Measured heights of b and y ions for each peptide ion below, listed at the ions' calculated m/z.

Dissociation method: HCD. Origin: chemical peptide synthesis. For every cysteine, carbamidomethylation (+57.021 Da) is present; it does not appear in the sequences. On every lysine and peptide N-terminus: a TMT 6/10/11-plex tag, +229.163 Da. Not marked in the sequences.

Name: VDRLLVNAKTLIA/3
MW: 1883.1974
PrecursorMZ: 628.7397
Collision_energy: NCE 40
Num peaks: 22
203.139 425 y2
300.687 999 b3^2
329.239 275 b1
357.229 150 b4^2
413.771 375 b5^2
444.266 900 b2
520.327 500 b7^2
600.367 200 b3
713.451 225 b4
720.977 500 y11^2
734.474 300 b9^2
774.529 275 y5
778.490 350 y12^2
784.998 425 b10^2
826.535 250 b5
841.540 425 b11^2
845.566 300 y6
925.603 300 b6
959.609 325 y7
1039.646 200 b7
1058.677 225 y8
1110.683 275 b8

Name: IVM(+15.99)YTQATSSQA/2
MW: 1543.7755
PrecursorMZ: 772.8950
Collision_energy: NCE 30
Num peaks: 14
218.114 548 y2
305.146 242 y3
343.254 709 b1
392.178 81 y4
442.323 500 b2
493.225 81 y5
589.358 757 b3
752.421 806 b4
853.469 822 b5
981.528 806 b6
1052.565 999 b7
1153.612 709 b8
1240.645 226 b9
1327.677 177 b10

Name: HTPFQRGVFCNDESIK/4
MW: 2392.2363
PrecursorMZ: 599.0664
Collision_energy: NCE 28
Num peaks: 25
245.184 74 y2^2
288.700 37 y3^2
367.229 37 b1
376.276 999 y1
433.910 19 b9^3
468.277 37 b2
487.254 37 b10^3
489.360 370 y2
498.782 55 b6^2
525.268 74 b11^3
527.293 19 b7^2
561.289 19 y12^3
563.610 444 b12^3
576.392 611 y3
576.827 240 b8^2
606.625 92 b13^3
635.635 55 b14^3
650.362 259 b9^2
705.434 92 y4
730.377 148 b10^2
787.398 111 b11^2
820.461 37 y5
844.912 259 b12^2
909.433 130 b13^2
952.949 55 b14^2

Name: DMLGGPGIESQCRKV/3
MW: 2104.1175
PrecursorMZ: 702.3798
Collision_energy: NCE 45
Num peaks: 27
316.226 10 y3^2
345.197 999 b1
396.242 10 y4^2
475.344 150 y2
476.238 440 b2
503.787 70 y6^2
568.308 10 y7^2
589.322 160 b3
646.343 190 b4
701.887 30 y10^2
703.365 340 b5
730.398 20 y11^2
758.909 20 y12^2
791.476 10 y4
800.417 20 b6
815.451 10 y13^2
857.439 180 b7
880.971 10 y14^2
970.523 20 b8
1006.567 30 y6
1099.566 20 b9
1135.609 20 y7
1248.693 20 y8
1305.715 20 y9
1402.767 20 y10
1459.789 10 y11
1516.810 30 y12

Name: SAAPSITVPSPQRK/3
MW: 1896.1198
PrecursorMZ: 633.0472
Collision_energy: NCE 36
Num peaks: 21
317.202 200 b1
376.276 200 y1
379.248 67 y4^2
388.239 333 b2
459.276 799 b3
471.290 533 y6^2
520.824 133 y7^2
571.348 67 y8^2
643.361 466 b5
719.933 666 y11^2
755.451 200 y12^2
756.445 266 b6
757.488 133 y4
761.433 67 b13^2
790.970 133 y13^2
857.493 400 b7
941.573 999 y6
956.561 133 b8
1040.641 133 y7
1141.689 133 y8
1438.858 133 y11

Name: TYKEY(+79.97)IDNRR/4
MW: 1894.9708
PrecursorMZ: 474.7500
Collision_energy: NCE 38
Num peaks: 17
175.119 130 y1
223.135 999 y3^2
280.649 90 y4^2
331.220 50 y2
337.191 20 y5^2
426.273 90 b3^2
445.263 20 y3
458.705 20 y6^2
490.794 240 b4^2
494.281 30 b2
522.593 20 y9^3
560.290 10 y4
574.627 60 b9^3
612.309 120 b5^2
668.851 30 b6^2
726.365 210 b7^2
783.386 10 y9^2

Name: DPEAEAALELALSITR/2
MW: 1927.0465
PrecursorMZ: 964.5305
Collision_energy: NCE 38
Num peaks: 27
175.119 190 y1
276.167 30 y2
345.197 999 b1
389.251 40 y3
442.250 30 b2
476.283 60 y4
571.292 140 b3
589.367 40 y5
642.330 100 b4
771.372 180 b5
773.488 170 y7
842.409 160 b6
902.531 90 y8
913.446 290 b7
1015.615 90 y9
1026.531 100 b8
1086.652 140 y10
1155.573 170 b9
1157.689 220 y11
1268.657 80 b10
1286.731 120 y12
1339.694 70 b11
1357.769 200 y13
1452.778 10 b12
1486.811 50 y14
1583.864 889 y15
1753.942 30 b15

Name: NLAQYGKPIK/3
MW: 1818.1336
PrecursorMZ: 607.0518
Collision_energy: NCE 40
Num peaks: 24
344.213 539 b1
376.276 649 y1
457.297 350 b2
472.339 50 y4^2
489.360 100 y2
500.850 110 y5^2
528.334 340 b3
582.381 120 y6^2
586.413 999 y3
617.371 300 b7^2
646.411 100 y7^2
656.393 380 b4
665.898 30 b8^2
681.929 130 y8^2
722.440 50 b9^2
738.471 120 y9^2
819.456 120 b5
876.478 130 b6
943.670 30 y4
1000.692 90 y5
1163.755 80 y6
1233.736 30 b7
1291.814 20 y7
1362.851 10 y8

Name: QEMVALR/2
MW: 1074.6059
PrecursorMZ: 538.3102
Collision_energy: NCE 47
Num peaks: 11
175.119 999 y1
288.203 70 y2
358.229 230 b1
359.240 100 y3
458.309 50 y4
487.271 699 b2
589.349 130 y5
618.312 619 b3
717.380 300 b4
718.392 130 y6
788.417 120 b5

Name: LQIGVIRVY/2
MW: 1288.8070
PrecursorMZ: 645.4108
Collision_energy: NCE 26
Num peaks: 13
281.150 120 y2
343.254 490 b1
471.313 230 b2
505.340 999 b7^2
550.335 120 y4
554.874 859 b8^2
584.397 290 b3
641.418 190 b4
706.425 440 y6
740.487 559 b5
819.509 350 y7
853.571 280 b6
947.567 859 y8

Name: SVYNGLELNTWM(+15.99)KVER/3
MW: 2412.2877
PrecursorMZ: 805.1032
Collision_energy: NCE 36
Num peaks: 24
175.119 999 y1
304.162 143 y2
317.202 685 b1
380.748 143 y4^2
416.271 685 b2
547.305 29 y6^2
579.334 457 b3
597.829 29 y7^2
654.850 57 y8^2
693.377 285 b4
711.392 114 y9^2
750.398 685 b5
860.966 171 y12^2
863.482 371 b6
907.523 29 y5
992.525 599 b7
999.519 57 y14^2
1093.603 86 y6
1105.609 171 b8
1120.095 86 b15^2
1194.650 29 y7
1219.652 114 b9
1308.693 29 y8
1320.700 57 b10